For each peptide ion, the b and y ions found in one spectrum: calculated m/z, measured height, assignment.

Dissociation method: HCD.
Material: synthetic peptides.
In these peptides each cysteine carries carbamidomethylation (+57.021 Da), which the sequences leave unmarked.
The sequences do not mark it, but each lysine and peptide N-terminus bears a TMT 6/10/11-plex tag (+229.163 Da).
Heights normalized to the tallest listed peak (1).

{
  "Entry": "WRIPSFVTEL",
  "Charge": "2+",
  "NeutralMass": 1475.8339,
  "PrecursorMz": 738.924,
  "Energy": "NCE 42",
  "mz": [132.10,362.19,416.25,435.26,508.80,558.33,572.35,608.86,673.38,685.43,792.41,869.52,1016.59,1115.66],
  "h": [0.288,0.112,0.162,0.575,1.000,0.587,0.475,0.350,0.325,0.175,0.088,0.225,0.625,0.175],
  "assignment": ["y1","y3","b1","b5^2","b6^2","b7^2","b2","b8^2","b9^2","b3","y7","b5","b6","b7"]
}

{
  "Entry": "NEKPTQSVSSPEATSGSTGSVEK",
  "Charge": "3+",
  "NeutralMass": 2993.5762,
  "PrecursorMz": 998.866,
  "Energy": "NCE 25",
  "mz": [671.89,715.41,739.88,748.44,758.92,871.97,907.49,958.01,993.54,1001.53,1080.57,1181.62,1478.75],
  "h": [0.333,0.333,0.333,0.167,0.667,0.333,0.333,0.333,1.000,0.167,0.167,0.167,0.167],
  "assignment": ["b8^2","b9^2","y13^2","y5","b10^2","b12^2","b13^2","b14^2","y8","b15^2","y9","y10","y13"]
}

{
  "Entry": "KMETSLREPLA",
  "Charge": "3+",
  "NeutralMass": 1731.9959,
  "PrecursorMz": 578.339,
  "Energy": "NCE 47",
  "mz": [203.14,294.22,300.19,359.74,393.23,424.26,429.23,474.78,518.30,574.84,585.34,587.43,698.42,785.45,847.51,886.50,948.56,1015.54,1035.59,1146.58],
  "h": [0.450,0.470,0.380,0.220,0.040,0.800,0.020,0.580,1.000,0.260,0.070,0.120,0.080,0.070,0.050,0.120,0.040,0.050,0.060,0.090],
  "assignment": ["y2","b1^2","y3","b2^2","y7^2","b3^2","y4","b4^2","b5^2","b6^2","y5","b1","y6","y7","b3","y8","b4","y9","b5","y10"]
}

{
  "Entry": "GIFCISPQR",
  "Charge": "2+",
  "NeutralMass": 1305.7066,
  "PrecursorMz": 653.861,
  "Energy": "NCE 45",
  "mz": [175.12,287.19,303.18,400.23,400.28,487.26,547.34,600.35,707.37,760.38,820.46,907.49],
  "h": [1.000,0.870,0.040,0.210,0.700,0.160,0.710,0.080,0.620,0.060,0.090,0.080],
  "assignment": ["y1","b1","y2","y3","b2","y4","b3","y5","b4","y6","b5","b6"]
}

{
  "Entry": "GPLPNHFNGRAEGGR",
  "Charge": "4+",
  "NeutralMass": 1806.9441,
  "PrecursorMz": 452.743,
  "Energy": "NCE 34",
  "mz": [175.12,232.14,287.19,289.16,351.69,367.52,384.24,405.53,408.71,418.20,423.25,482.24,489.24,497.33,526.28,550.77,607.79,656.32,708.42],
  "h": [0.590,0.040,1.000,0.280,0.100,0.130,0.170,0.020,0.440,0.130,0.020,0.900,0.180,0.910,0.030,0.420,0.280,0.280,0.330],
  "assignment": ["y1","y2","b1","y3","y7^2","y10^3","b2","y11^3","y8^2","y4","b6^2","y9^2","y5","b3","b13^3","y10^2","y11^2","y12^2","b5"]
}

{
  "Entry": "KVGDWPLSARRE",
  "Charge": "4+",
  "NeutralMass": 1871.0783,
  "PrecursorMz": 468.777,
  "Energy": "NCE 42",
  "mz": [266.15,294.22,304.16,343.75,372.26,414.74,429.78,507.78,522.82,593.80,618.33,643.34,731.42,828.47,858.54],
  "h": [0.010,0.040,0.030,0.020,0.030,0.070,1.000,0.190,0.150,0.010,0.020,0.010,0.020,0.020,0.010],
  "assignment": ["y4^2","b1^2","y2","b2^2","b3^2","y7^2","b4^2","y8^2","b5^2","y10^2","y5","y11^2","y6","y7","b4"]
}

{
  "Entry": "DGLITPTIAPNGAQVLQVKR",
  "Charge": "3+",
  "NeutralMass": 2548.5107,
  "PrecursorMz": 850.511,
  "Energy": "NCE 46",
  "mz": [175.12,345.20,402.22,515.30,532.38,628.39,631.45,719.94,729.43,755.46,759.50,872.59,927.53,971.66,1040.62,1227.77,1438.87],
  "h": [0.170,0.270,0.480,1.000,0.040,0.600,0.030,0.030,0.430,0.030,0.040,0.060,0.130,0.030,0.030,0.030,0.060],
  "assignment": ["y1","b1","b2","b3","y2","b4","y3","y11^2","b5","y12^2","y4","y5","b7","y6","b8","y9","y11"]
}

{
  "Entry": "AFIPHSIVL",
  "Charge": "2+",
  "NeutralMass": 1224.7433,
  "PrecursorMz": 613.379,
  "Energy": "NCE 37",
  "mz": [231.17,301.21,398.24,441.76,448.28,498.30,547.83,561.36,658.41,795.47,882.50],
  "h": [0.050,0.030,0.650,0.840,0.240,0.050,0.020,1.000,0.080,0.040,0.010],
  "assignment": ["y2","b1","b5^2","b6^2","b2","b7^2","b8^2","b3","b4","b5","b6"]
}

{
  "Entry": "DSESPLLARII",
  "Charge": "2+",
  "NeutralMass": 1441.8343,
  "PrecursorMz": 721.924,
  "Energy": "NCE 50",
  "mz": [132.10,245.19,345.20,401.29,432.23,472.32,561.27,585.41,648.30,698.49,745.36,795.55,858.44,882.58,971.52,1042.56,1098.65],
  "h": [0.030,0.070,0.560,0.070,0.270,0.090,0.580,0.050,1.000,0.010,0.120,0.070,0.310,0.060,0.040,0.030,0.070],
  "assignment": ["y1","y2","b1","y3","b2","y4","b3","y5","b4","y6","b5","y7","b6","y8","b7","b8","y10"]
}

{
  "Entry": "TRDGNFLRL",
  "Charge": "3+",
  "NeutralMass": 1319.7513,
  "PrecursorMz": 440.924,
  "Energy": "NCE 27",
  "mz": [132.10,244.16,288.20,301.68,387.21,401.29,460.74,517.29,548.36,719.42],
  "h": [0.250,0.250,0.250,1.000,0.250,0.500,0.750,0.750,0.500,0.500],
  "assignment": ["y1","b2^2","y2","b3^2","b5^2","y3","b6^2","b7^2","y4","y6"]
}

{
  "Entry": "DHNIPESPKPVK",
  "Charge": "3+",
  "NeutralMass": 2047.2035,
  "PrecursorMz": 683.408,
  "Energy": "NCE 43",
  "mz": [241.63,298.65,345.20,355.20,376.28,465.33,475.34,482.26,513.86,557.37,572.40,596.30,621.89,670.42,709.38,738.91,806.44,929.65,935.48,1022.51,1026.71,1113.74,1339.83],
  "h": [0.040,0.180,0.640,0.030,0.430,0.030,0.070,0.410,0.190,0.120,0.860,1.000,0.030,0.210,0.340,0.020,0.020,0.040,0.050,0.030,0.060,0.030,0.050],
  "assignment": ["b2^2","b3^2","b1","b4^2","y1","y4^2","y2","b2","y5^2","y6^2","y3","b3","y7^2","y8^2","b4","b9^2","b5","y4","b6","b7","y5","y6","y8"]
}

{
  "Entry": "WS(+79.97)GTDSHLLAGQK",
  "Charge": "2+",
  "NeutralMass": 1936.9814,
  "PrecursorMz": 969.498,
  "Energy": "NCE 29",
  "mz": [376.28,416.25,504.33,561.36,583.25,632.39,745.48,856.34,858.56,995.62,1082.65,1355.75],
  "h": [1.000,0.180,0.090,0.440,0.110,0.390,0.300,0.210,0.150,0.110,0.390,0.200],
  "assignment": ["y1","b1","y2","y3","b2","y4","y5","b5","y6","y7","y8","y11"]
}

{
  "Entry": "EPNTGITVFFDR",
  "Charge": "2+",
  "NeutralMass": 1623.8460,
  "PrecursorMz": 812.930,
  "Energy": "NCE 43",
  "mz": [175.12,290.15,359.21,437.21,456.27,570.31,584.28,585.30,671.36,683.35,728.38,784.40,841.46,897.48,942.51,954.50,1041.58,1055.55,1169.59,1188.65,1266.65],
  "h": [1.000,0.070,0.870,0.060,0.060,0.120,0.140,0.040,0.080,0.110,0.290,0.090,0.110,0.030,0.110,0.090,0.040,0.060,0.050,0.010,0.330],
  "assignment": ["y1","y2","b1","y3","b2","b3","y4","y10^2","b4","y5","b5","y6","b6","y7","b7","y8","b8","y9","y10","b9","y11"]
}